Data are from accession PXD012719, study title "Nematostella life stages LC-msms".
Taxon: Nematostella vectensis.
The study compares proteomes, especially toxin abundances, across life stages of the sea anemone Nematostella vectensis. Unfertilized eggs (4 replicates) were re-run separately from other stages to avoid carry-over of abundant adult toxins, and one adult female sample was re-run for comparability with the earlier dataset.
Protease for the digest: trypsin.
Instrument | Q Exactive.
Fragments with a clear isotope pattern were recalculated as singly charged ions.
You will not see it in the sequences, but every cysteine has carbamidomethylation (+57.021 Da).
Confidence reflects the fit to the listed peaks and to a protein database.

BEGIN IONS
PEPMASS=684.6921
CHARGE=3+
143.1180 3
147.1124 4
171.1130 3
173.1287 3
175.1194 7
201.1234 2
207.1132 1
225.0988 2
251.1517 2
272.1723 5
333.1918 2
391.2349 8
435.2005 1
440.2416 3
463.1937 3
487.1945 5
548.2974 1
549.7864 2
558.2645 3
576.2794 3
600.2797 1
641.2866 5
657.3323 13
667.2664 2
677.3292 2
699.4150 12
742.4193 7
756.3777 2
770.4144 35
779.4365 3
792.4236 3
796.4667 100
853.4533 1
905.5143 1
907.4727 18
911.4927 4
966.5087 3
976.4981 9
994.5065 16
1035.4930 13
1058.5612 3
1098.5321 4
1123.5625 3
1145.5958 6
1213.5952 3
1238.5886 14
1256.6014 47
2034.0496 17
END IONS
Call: [Carbamyl]-DRGSVVLHSFDPPITNVR
Probability correct: 85%
Other contenders: other, 15%
Theoretical neutral mass: 2051.0548 Da; Matched intensity: 76%; Bonds covered: 9 of 17; Neutral mass: 2051.054 Da
Peaks accounted for: {"175.1194": "y1", "225.0988": "internal HS", "251.1517": "internal LH", "487.1945": "internal HSFD", "558.2645": "b5", "657.3323": "b6", "677.3292": "b12(2+)", "699.4150": "y6", "742.4193": "a7", "770.4144": "b7", "779.4365": "y7-NH3", "796.4667": "y7", "907.4727": "b8", "911.4927": "y8", "966.5087": "a9", "976.4981": "b9-H2O", "994.5065": "b9", "1058.5612": "y9", "1123.5625": "b10-H2O", "1145.5958": "y10", "1238.5886": "b11-H2O", "1256.6014": "b11"}